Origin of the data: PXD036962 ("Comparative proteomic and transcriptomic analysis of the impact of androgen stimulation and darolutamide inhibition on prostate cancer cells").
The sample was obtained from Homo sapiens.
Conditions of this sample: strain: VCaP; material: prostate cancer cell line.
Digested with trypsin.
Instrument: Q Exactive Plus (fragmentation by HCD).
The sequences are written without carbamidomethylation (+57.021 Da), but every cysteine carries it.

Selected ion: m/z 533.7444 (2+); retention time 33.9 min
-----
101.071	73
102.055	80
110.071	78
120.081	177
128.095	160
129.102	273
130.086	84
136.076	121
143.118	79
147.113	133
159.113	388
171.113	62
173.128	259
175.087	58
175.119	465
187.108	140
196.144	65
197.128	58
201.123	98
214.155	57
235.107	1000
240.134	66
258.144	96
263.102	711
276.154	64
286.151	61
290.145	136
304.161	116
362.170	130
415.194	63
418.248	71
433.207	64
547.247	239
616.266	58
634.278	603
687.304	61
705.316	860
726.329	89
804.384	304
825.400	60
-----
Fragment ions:
  175.119 y1 +R
  290.145 y2 +D
  547.247 y5 +GAE
  634.278 y6 +S
  705.316 y7 +A
  804.384 y8 +V
  263.102 b2 +DF
  362.170 b3 +V
  433.207 b4 +A
  616.266 y6-H2O
  687.304 y7-H2O
  415.194 b4-H2O
  235.107 a2
  143.118 int. VA-CO
  171.113 int. VA
  240.134 int. VAS-H2O
  258.144 int. VAS
  102.055 Imm-E
  120.081 Imm-F
Assignment: DFVASGAEDR (high)
PTMs: none
Elemental formula: C44H67N13O18
Calculated monoisotopic mass: 1065.4727 Da
Mass error: +1.4 ppm
Matched intensity: 68%
Backbone bonds with an ion: 6 of 9
Protein's organism: Homo sapiens